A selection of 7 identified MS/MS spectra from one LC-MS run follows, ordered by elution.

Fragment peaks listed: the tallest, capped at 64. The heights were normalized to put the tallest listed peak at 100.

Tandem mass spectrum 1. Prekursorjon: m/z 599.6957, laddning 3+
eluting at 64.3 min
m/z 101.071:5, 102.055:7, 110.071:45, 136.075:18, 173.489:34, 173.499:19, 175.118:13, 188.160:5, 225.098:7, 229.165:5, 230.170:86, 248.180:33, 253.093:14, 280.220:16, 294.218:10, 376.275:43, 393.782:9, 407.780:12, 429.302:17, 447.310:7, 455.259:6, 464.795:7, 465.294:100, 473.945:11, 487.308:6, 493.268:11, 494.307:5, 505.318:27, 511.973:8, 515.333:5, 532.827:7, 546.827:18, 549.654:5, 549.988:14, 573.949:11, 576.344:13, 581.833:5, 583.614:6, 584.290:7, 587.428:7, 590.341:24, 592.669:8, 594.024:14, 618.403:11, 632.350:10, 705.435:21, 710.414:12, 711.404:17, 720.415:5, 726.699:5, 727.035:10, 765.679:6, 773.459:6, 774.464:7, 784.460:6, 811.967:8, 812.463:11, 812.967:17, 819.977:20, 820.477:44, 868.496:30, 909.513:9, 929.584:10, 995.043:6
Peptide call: [+229.1629]-K[+229.1629]LNDYSIEK[+229.1629]
Estimated confidence: 99%
Alternative assignments: nothing close
Error: +0.0 ppm
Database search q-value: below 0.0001
Annotation: 102.055 -> E immonium, 136.075 -> Y immonium, 230.170 -> whole tag, 294.218 -> b1²⁺, 376.275 -> y1, 407.780 -> b3²⁺, 465.294 -> b4²⁺, 487.308 -> y2-H2O, 505.318 -> y2, 546.827 -> b5²⁺, 581.833 -> b6-NH3²⁺, 587.428 -> b1, 590.341 -> b6²⁺, 594.024 -> p-NH3³⁺, 618.403 -> y3, 705.435 -> y4, 711.404 -> b8²⁺, 868.496 -> y5, 929.584 -> b4

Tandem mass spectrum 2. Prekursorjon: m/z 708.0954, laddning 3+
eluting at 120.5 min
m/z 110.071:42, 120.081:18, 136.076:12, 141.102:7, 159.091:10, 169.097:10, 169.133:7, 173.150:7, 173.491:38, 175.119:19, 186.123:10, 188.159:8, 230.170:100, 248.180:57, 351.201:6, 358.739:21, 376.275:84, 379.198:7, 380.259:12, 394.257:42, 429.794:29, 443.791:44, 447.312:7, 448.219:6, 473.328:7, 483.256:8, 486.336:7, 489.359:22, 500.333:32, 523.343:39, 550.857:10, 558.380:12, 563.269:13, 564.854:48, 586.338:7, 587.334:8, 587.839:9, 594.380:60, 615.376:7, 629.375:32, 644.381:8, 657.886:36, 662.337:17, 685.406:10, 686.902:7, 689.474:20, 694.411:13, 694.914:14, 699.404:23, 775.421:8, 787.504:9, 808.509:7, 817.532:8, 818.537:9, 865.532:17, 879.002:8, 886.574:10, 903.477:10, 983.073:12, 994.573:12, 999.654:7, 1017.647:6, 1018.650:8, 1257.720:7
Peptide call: [+229.1629]-K[+229.1629]EAVLEEGTIAFK[+229.1629]
Estimated confidence: 99%
Alternative assignments: nothing close
Error: -0.5 ppm
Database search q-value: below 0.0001
Annotation: 120.081 -> F immonium, 230.170 -> whole tag, 358.739 -> b2²⁺, 376.275 -> y1, 394.257 -> b3²⁺, 443.791 -> b4²⁺, 500.333 -> b5²⁺, 523.343 -> y2, 564.854 -> b6²⁺, 594.380 -> y3, 629.375 -> b7²⁺, 657.886 -> b8²⁺, 699.404 -> b9-H2O²⁺, 787.504 -> b3, 808.509 -> y5, 865.532 -> y6, 886.574 -> b4, 994.573 -> y7, 999.654 -> b5

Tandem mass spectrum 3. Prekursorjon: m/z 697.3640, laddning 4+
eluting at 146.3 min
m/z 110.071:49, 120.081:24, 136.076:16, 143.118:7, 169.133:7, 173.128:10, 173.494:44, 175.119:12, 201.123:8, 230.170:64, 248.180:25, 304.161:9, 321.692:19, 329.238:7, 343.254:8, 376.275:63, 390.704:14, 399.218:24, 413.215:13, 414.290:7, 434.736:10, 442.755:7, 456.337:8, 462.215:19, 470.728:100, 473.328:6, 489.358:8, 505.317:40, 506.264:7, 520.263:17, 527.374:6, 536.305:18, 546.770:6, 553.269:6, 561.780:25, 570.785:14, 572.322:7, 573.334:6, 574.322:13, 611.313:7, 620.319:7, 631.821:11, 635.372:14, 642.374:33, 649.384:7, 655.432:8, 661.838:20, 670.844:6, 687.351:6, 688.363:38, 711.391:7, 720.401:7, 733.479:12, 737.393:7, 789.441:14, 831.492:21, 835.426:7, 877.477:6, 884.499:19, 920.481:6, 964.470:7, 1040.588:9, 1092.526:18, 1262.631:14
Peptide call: [+229.1629]-ALC[+57.0215]NHDVTVTAIGIGDMFHEK[+229.1629]
Estimated confidence: 99%
Alternative assignments: nothing close
Error: -1.0 ppm
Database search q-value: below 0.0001
Annotation: 110.071 -> H immonium, 120.081 -> F immonium, 173.128 -> int. VT-CO, 201.123 -> int. VT, 230.170 -> whole tag, 321.692 -> y3²⁺, 376.275 -> y1, 413.215 -> b5²⁺, 414.290 -> b2, 462.215 -> b6-NH3²⁺, 470.728 -> b6²⁺, 505.317 -> y2, 520.263 -> b7²⁺, 546.770 -> y7²⁺, 561.780 -> b8-H2O²⁺, 570.785 -> b8²⁺, 574.322 -> b3, 611.313 -> b9-H2O²⁺, 620.319 -> b9²⁺, 631.821 -> y9²⁺, 642.374 -> y3, 661.838 -> b10-H2O²⁺, 670.844 -> b10²⁺, 688.363 -> b4, 789.441 -> y4, 920.481 -> y5, 1092.526 -> y7, 1262.631 -> y9

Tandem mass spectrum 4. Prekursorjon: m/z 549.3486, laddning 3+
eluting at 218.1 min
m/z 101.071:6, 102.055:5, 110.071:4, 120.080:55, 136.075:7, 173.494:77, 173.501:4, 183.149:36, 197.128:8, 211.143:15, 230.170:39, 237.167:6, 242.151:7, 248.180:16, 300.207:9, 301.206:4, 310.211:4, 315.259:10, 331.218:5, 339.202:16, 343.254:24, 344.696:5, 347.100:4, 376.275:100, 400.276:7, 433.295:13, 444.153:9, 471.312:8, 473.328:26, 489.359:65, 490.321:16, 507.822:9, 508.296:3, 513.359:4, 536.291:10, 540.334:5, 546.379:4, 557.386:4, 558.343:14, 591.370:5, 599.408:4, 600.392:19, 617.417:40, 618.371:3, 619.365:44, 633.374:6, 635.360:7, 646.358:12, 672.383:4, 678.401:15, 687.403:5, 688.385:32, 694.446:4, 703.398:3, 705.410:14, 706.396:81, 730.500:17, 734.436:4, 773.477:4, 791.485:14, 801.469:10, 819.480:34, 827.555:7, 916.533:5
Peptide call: [+229.1629]-LFESLPLQIK[+229.1629]
Estimated confidence: 99%
Alternative assignments: nothing close
Error: +1.2 ppm
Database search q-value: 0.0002
Annotation: 101.071 -> Q immonium, 102.055 -> E immonium, 120.080 -> F immonium, 183.149 -> int. LP-CO, 211.143 -> int. LP, 230.170 -> whole tag, 242.151 -> int. LQ, 315.259 -> a1, 339.202 -> int. PLQ, 343.254 -> b1, 376.275 -> y1, 489.359 -> y2, 490.321 -> b2, 591.370 -> a3, 599.408 -> y3-H2O, 600.392 -> y3-NH3, 617.417 -> y3, 619.365 -> b3, 678.401 -> a4, 688.385 -> b4-H2O, 706.396 -> b4, 730.500 -> y4, 791.485 -> a5, 801.469 -> b5-H2O, 819.480 -> b5, 827.555 -> y5, 916.533 -> b6

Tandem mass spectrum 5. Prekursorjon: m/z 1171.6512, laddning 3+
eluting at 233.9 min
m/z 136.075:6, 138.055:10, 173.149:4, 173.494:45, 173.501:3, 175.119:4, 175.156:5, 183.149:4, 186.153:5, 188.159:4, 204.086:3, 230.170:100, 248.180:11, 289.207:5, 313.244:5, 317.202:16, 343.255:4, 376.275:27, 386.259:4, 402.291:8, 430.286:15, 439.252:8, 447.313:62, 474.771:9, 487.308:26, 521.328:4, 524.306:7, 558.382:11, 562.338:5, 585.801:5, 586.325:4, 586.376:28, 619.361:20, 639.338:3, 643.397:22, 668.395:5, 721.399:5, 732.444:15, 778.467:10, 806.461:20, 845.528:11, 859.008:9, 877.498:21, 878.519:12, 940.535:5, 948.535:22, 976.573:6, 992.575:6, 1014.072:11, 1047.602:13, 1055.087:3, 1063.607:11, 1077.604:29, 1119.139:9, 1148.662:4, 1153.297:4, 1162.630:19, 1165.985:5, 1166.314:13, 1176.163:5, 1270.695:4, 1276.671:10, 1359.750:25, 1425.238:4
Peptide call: [+229.1629]-SLGVGYAAVDNPIFYK[+229.1629]PNTAMLLGDAK[+229.1629]
Estimated confidence: 99%
Alternative assignments: nothing close
Error: -1.1 ppm
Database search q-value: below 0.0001
Annotation: 136.075 -> Y immonium, 230.170 -> whole tag, 289.207 -> a1, 317.202 -> b1, 376.275 -> y1, 402.291 -> a2, 430.286 -> b2, 447.313 -> y2, 487.308 -> b3, 521.328 -> int. YK[+229.1629], 524.306 -> y8²⁺, 558.382 -> a4, 562.338 -> y3, 586.376 -> b4, 619.361 -> y4, 643.397 -> b5, 668.395 -> int. FYK[+229.1629], 732.444 -> y5, 778.467 -> a6, 806.461 -> b6, 845.528 -> y6, 859.008 -> y12²⁺, 877.498 -> b7, 940.535 -> y13²⁺, 948.535 -> b8, 976.573 -> y7, 1014.072 -> y14²⁺, 1047.602 -> b9, 1077.604 -> b16²⁺, 1119.139 -> y16²⁺, 1148.662 -> y9, 1162.630 -> b10, 1165.985 -> p-NH3³⁺, 1166.314 -> p-NH3³⁺+i, 1176.163 -> y17²⁺, 1276.671 -> b11, 1359.750 -> y11

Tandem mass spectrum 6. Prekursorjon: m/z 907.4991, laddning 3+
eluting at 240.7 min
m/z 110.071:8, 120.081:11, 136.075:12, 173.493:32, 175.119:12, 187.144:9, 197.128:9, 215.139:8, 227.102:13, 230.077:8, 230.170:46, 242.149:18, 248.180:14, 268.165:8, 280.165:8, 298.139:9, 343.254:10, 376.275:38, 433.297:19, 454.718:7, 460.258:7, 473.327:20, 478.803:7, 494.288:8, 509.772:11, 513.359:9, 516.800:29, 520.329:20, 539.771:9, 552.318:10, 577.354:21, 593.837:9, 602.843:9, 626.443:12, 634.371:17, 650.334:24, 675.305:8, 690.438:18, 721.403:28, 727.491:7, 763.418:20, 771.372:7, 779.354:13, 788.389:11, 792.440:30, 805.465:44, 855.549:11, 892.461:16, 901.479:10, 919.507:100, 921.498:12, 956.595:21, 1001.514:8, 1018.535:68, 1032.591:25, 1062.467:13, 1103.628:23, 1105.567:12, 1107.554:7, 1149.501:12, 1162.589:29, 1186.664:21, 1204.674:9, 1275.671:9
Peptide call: [+229.1629]-ISFIDNIATLQLGSPEASNSGK[+229.1629]
Estimated confidence: 99%
Alternative assignments: nothing close
Error: -1.6 ppm
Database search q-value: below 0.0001
Annotation: 120.081 -> F immonium, 187.144 -> int. TL-CO, 197.128 -> int. TL-H2O, 215.139 -> int. TL, 227.102 -> int. PE, 230.077 -> int. DN, 230.170 -> whole tag, 242.149 -> int. LQ, 298.139 -> int. PEA, 343.254 -> b1, 376.275 -> y1, 433.297 -> y2, 509.772 -> y8²⁺, 520.329 -> y3, 577.354 -> b3, 634.371 -> y4, 690.438 -> b4, 721.403 -> y5, 792.440 -> y6, 805.465 -> b5, 919.507 -> b6, 1001.514 -> y8-NH3, 1018.535 -> y8, 1032.591 -> b7, 1103.628 -> b8, 1105.567 -> y9, 1162.589 -> y10, 1186.664 -> b9-H2O, 1204.674 -> b9, 1275.671 -> y11
Looks chimeric with: [+229.1629]-DFSALESQLQDTQELLQEENR/3 at m/z 908.12, with 175.119 -> y1, 650.334 -> b4, 675.305 -> y5, 763.418 -> b5, 788.389 -> y6, 892.461 -> b6, 1107.554 -> b8

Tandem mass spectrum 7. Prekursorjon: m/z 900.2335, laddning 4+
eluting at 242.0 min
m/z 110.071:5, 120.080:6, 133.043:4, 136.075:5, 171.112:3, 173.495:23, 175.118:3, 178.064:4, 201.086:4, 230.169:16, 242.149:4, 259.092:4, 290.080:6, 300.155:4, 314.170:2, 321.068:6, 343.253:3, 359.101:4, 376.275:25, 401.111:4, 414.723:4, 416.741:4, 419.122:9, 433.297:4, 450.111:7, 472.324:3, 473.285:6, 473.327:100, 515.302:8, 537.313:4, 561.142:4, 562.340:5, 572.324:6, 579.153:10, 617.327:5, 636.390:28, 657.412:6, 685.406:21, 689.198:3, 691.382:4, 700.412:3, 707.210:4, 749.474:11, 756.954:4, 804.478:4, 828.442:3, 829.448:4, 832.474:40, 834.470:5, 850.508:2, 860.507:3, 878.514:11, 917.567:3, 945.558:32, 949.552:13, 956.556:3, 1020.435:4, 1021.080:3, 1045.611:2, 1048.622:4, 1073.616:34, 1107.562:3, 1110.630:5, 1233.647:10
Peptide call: [+229.1629]-QLEAEK[+229.1629]LELQSALEEAEASLEHEEGK[+229.1629]
Estimated confidence: 90%
Alternative assignments: nothing close
Error: +0.5 ppm
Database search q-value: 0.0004
Annotation: 110.071 -> H immonium, 230.169 -> whole tag, 376.275 -> y1, 414.723 -> y5²⁺, 433.297 -> y2, 562.340 -> y3, 691.382 -> y4, 700.412 -> b8²⁺, 756.954 -> b9²⁺, 828.442 -> y5, 829.448 -> y5+i, 956.556 -> b13²⁺, 1021.080 -> b14²⁺
Looks chimeric with: [+229.1629]-LGDGLFLQC[+57.0215]C[+57.0215]EEVAELYPK[+229.1629]/3 at m/z 900.47, with 473.327 -> y2, 515.302 -> b3, 572.324 -> b4, 636.390 -> y3, 685.406 -> b5, 749.474 -> y4, 832.474 -> b6, 878.514 -> y5, 945.558 -> b7, 949.552 -> y6, 1048.622 -> y7, 1073.616 -> b8, 1233.647 -> b9

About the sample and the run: The material is from Sus scrofa domesticus. Experimental condition: strain: Large White; material: myocardial tissue. The proteins had been digested by trypsin. Peptides were fragmented with HCD and the spectra were recorded on Orbitrap Fusion.